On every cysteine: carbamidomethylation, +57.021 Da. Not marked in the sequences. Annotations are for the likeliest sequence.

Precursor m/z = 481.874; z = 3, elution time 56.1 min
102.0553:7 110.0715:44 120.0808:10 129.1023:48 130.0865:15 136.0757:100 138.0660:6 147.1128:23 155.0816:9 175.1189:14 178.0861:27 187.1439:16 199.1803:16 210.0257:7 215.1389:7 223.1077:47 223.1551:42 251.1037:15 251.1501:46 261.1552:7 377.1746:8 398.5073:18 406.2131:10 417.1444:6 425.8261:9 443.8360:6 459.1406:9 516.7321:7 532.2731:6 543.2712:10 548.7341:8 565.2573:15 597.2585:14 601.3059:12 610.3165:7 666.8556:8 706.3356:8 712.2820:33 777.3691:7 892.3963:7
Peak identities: 136.0757 is imm. Y, 129.1023 is y1-H2O, 223.1077 is a2, 110.0715 is imm. H, 147.1128 is y1, 398.5073 is y10+++, 130.0865 is y1-NH3, 565.2573 is y10-CH4SO++, 251.1037 is b2, 597.2585 is y10++, 543.2712 is y4, 406.2131 is y3, 155.0816 is int(PG), 548.7341 is y9++, 706.3356 is y5, 516.7321 is y9-CH4SO++, 777.3691 is y6, 892.3963 is y7, 417.1444 is int(PGM[Oxidation]D)
Likeliest peptide: YSPGM[Oxidation]DAYHCVK [secure]
Modified residues: oxidation on M5
Bond coverage: 8 of 11
Protein match: Zinc finger protein Gfi-1b (GFI1B, Q5VTD9)
Residues: 156-167
Organism: Homo sapiens
Precursor neutral mass: 1442.600 Da
Residues the ladder does not order: Y1-S2, G4-M5, C10-V11

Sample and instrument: The sample analysed here came from Homo sapiens. Experimental condition: strain: primary erythroid progenitor (CFU-E) cells; material: whole cell lysate; clinical group: healthy donor; treatment: unstimulated, growth factor deprived; method: label-free LC-MS/MS, Q Exactive. Protein cleavage by trypsin. The method of fragmentation was HCD.